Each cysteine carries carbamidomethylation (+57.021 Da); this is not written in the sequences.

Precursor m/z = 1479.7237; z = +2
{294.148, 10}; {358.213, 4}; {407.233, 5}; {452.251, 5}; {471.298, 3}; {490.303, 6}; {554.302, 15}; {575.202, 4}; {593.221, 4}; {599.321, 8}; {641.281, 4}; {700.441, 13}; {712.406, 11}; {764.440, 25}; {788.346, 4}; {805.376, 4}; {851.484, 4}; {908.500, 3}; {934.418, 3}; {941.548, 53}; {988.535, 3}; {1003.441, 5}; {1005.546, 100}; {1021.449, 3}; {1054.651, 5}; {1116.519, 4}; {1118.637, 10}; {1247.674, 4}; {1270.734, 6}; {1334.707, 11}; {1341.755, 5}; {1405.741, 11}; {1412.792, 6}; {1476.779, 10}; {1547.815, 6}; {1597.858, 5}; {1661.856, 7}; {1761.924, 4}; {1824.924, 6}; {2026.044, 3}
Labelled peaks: 294.148 (y2), 407.233 (y3), 554.302 (y4), 764.440 (y6), 908.500 (y8), 1005.546 (y9), 1118.637 (y10), 1247.674 (y11), 1334.707 (y12), 1405.741 (y13), 1476.779 (y14), 1547.815 (y15), 1661.856 (y16), 1824.924 (y17), 805.376 (b7), 934.418 (b8), 1021.449 (b9), 490.303 (y4-CH4SO), 700.441 (y6-CH4SO), 941.548 (y9-CH4SO), 1597.858 (y16-CH4SO), 641.281 (b6-NH3), 788.346 (b7-NH3), 1003.441 (b9-H2O), 1116.519 (b10-H2O), 358.213 (int. PIF), 452.251 (int. PGSPI), 471.298 (int. PIFI), 599.321 (int. PGSPIF)
Top candidate: VLSEDNFESLYNAAASEIPGSPIFIM(+15.99)K - 99%
PTMs: oxidation on M26
Chemical formula: C133H204N30O44S
Calculated monoisotopic mass: 2957.4368 Da
Error: -1.3 ppm
Intensity explained: 86%
Bonds covered: 17 of 26
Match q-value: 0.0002
Source protein: Biotin carboxylase (SMACR_09567, A0A8S8ZG96)
Species: Sordaria macrospora
Neutral mass: 2957.433 Da
Order taken from the database: V1-F7, G20-S21, P22-I23, M26-K27

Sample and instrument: Derived from Sordaria macrospora. The study establishes TurboID-based proximity labeling (BioID) in the filamentous fungus Sordaria macrospora, using the STRIPAK complex interactor SCI1 as bait. Four biological replicates of a deletion strain complemented with SCI1-TurboID and four of a control strain expressing free TurboID were biotin-boosted, and biotinylated proteins were affinity-enriched and quantified label-free. Conditions of this sample: material: mycelium; medium: Sordaria Westergaard's medium with 50 nM biotin and 40 mg/L arginine; time: 4 days growth; treatment: biotin boost 10 µM, 30 min; extract: biotin affinity purification (Strep-Tactin). Protease for the digest: trypsin. Instrument of acquisition: Q Exactive HF. Peaks come from MaxQuant's processed lists, in which most multiply charged fragments are given as 1+.